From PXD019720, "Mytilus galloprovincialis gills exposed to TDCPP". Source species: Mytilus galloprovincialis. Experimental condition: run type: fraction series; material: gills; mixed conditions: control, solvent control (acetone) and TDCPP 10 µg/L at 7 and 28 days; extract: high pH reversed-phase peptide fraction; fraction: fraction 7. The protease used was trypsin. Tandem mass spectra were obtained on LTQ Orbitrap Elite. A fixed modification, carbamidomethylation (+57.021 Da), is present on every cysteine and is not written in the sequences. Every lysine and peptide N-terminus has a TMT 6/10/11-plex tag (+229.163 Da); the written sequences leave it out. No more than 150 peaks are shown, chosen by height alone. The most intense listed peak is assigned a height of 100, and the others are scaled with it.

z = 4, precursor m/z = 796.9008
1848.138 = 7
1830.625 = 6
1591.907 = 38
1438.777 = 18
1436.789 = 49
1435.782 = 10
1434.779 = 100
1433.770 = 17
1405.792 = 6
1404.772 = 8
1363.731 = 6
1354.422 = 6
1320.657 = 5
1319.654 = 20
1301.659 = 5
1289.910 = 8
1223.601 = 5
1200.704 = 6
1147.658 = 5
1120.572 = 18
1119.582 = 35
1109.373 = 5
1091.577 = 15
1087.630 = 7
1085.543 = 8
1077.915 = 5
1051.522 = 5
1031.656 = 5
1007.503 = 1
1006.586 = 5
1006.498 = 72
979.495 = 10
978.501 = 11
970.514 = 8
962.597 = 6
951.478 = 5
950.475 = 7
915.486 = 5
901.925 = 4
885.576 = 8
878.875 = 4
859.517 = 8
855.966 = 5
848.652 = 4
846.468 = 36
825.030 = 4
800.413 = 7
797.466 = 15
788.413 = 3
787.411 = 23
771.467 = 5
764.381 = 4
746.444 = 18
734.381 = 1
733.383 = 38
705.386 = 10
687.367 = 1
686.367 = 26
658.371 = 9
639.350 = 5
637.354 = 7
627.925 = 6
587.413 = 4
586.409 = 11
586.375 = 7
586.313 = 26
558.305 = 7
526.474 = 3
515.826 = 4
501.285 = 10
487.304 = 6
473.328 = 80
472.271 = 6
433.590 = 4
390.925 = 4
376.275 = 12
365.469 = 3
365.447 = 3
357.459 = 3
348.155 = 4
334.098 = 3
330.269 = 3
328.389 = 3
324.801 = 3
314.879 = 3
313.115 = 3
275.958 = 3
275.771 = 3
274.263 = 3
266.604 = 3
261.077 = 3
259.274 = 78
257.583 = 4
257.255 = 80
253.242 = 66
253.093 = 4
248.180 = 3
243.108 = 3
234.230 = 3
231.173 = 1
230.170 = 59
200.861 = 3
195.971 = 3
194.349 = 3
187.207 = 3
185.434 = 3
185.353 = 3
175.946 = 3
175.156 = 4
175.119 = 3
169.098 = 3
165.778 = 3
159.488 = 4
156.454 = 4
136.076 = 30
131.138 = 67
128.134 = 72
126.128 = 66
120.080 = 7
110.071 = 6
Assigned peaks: y1 +K = 376.275, y3 +TC = 637.354, y4 +Y = 800.413, y6 +GL = 970.514, y7 +D = 1085.543, y9 +PH = 1319.654, b3 +VGD = 501.285, b4 +G = 558.305, b5 +Q = 686.367, b6 +T = 787.411, b7 +Y = 950.475, b8 +T = 1051.522, a5 = 658.371, immonium H = 110.071, immonium Y = 136.076, tag ion = 230.170, reporter = 126.128, reporter = 128.134, reporter = 131.138, tag ion+i = 231.173, b5+i = 687.367, b6+i = 788.413, b7+i = 951.478, y9+i = 1320.657
Plausible peptides:
1) VGDGQTYTVQNSVWTPHDGLYTCK (probable)
Modifications: only the fixed ones
Error: +1.3 ppm
Bond coverage: 12 of 23
Source protein: Hemicentin (MGAL_10B052986, A0A8B6GHQ6)
Location: 3730-3753
Protein's organism: Mytilus galloprovincialis
Neutral mass: 3183.574 Da
Likely also present: GGGANFLCLPK, charge 2, m/z 796.46; its peaks: b4 = 472.271, y2 = 473.328, b5 = 586.313, y3 = 586.409, b6 = 733.383, y4 = 746.444, b7 = 846.468, b8 = 1006.498, y6 = 1006.586, b9 = 1119.582